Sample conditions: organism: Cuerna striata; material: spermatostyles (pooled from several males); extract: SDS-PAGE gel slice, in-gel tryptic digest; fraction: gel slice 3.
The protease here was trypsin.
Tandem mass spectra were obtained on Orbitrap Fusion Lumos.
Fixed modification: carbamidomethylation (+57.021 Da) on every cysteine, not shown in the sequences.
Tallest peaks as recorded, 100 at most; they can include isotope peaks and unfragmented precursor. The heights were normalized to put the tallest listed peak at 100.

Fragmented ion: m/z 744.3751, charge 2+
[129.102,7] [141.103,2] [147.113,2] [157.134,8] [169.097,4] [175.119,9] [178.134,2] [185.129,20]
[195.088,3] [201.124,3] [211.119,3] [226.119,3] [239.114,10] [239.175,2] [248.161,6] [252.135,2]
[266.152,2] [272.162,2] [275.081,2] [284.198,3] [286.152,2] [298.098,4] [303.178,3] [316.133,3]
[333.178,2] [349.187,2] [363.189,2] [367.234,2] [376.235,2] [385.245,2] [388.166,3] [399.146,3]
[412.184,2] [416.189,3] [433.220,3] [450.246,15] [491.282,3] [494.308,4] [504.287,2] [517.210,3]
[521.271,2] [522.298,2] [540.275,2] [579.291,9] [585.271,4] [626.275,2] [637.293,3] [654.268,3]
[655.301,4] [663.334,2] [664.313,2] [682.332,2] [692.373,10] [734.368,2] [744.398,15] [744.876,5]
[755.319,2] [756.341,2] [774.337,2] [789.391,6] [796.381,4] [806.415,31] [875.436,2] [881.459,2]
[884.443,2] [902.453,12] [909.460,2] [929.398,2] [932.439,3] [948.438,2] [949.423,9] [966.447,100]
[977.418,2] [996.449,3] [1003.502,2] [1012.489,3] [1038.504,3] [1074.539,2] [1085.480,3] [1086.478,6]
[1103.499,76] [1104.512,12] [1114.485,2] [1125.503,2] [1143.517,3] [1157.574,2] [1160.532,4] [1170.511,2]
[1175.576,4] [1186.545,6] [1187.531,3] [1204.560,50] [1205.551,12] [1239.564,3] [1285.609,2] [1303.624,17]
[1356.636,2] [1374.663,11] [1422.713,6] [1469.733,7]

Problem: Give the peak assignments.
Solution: y1 +R at 175.12 | y2 +Q at 303.18 | y3 +F at 450.25 | y4 +E at 579.29 | y5 +L at 692.37 | y6 +N at 806.42 | y7 +C at 966.45 | y8 +H at 1103.50 | y9 +T at 1204.56 | y10 +V at 1303.62 | y11 +A at 1374.66 | b2 +LA at 185.13 | b3 +V at 284.20 | b4 +T at 385.25 | b6 +HC at 682.33 | b7 +N at 796.38 | b8 +L at 909.46 | b9 +E at 1038.50 | y2-NH3 at 286.15 | y3-NH3 at 433.22 | y6-NH3 at 789.39 | y7-H2O at 948.44 | y7-NH3 at 949.42 | y8-NH3 at 1086.48 | y9-H2O at 1186.55 | y9-NH3 at 1187.53 | y10-H2O at 1285.61 | b4-H2O at 367.23 | a2 at 157.13 | internal VT at 201.12 | internal TH-CO at 211.12 | internal TH at 239.11 | internal AVT at 272.16 | internal CN at 275.08 | internal HC at 298.10 | internal CNL at 388.17 | internal THC at 399.15 | internal CNLE at 517.21 | y8 M+1 at 1104.51

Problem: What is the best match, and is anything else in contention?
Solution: LAVTHCNLEFQR, secure

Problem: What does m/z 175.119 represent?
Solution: The peak at m/z 175.119 comes from y1, that is, the last residue (R), charge 1+.

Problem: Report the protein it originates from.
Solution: Dynein intermediate chain 3, ciliary (g.16401, A0A1B6H019, Cuerna arida), residues 177 to 188; number of other genes with the same peptide: 1.

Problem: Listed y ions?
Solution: y1, y2, y3, y4, y5, y6, y7, y8, y9, y10 and y11.